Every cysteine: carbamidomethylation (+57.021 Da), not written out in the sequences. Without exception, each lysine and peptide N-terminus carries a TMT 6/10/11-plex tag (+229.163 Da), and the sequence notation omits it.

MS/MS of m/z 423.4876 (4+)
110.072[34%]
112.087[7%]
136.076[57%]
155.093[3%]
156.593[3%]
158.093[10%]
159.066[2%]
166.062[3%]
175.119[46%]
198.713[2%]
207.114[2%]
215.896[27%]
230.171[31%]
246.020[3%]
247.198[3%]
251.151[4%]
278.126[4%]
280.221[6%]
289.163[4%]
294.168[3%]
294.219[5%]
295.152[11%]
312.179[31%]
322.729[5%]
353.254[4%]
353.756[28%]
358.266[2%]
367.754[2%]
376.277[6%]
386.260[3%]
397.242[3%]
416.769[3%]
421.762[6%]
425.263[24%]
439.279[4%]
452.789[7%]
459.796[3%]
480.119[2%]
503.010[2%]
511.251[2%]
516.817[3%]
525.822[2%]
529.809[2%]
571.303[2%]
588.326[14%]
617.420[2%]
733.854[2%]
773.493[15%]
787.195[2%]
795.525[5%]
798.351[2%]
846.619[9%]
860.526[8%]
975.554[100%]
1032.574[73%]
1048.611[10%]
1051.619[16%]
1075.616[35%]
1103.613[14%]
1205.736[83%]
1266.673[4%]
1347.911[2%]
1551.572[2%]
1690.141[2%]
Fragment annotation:
  110.07 imm. H
  112.09 imm. R-NH3
  136.08 imm. Y
  156.59 y2++
  158.09 y1-NH3+
  175.12 y1+
  230.17 intact tag
  251.15 IH internal
  294.17 y2-H2O+
  294.22 b1++
  295.15 y2-NH3+
  312.18 y2+
  322.73 b2++
  421.76 b4-H2O++
  425.26 y3+
  571.30 y4-NH3+
  588.33 y4+
  773.49 b3+
  860.53 b4+
  975.55 b5+
  1032.57 b6+
  1075.62 a7+
  1103.61 b7+
  1266.67 b8+
First choice: KGESDGAYIHR (very high)
Formula: C68[13C]8H121N19[15N]2O22
Precursor mass error: +0.5 ppm
Backbone bonds with an ion: 10 of 10
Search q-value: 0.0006
Neutral mass: 1689.921 Da
Order not shown by the fragments: none

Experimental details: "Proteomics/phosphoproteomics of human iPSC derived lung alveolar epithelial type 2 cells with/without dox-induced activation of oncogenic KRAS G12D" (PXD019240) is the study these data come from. Organism(s): Homo sapiens. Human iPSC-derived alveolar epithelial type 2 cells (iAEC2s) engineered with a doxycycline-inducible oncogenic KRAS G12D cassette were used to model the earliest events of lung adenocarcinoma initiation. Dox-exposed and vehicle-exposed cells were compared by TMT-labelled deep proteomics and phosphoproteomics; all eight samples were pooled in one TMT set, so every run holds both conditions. Peptides were generated by digestion with trypsin. Instrument | Q Exactive HF-X. Multiply charged fragments may be listed at their singly charged m/z, since the data were charge-deconvoluted.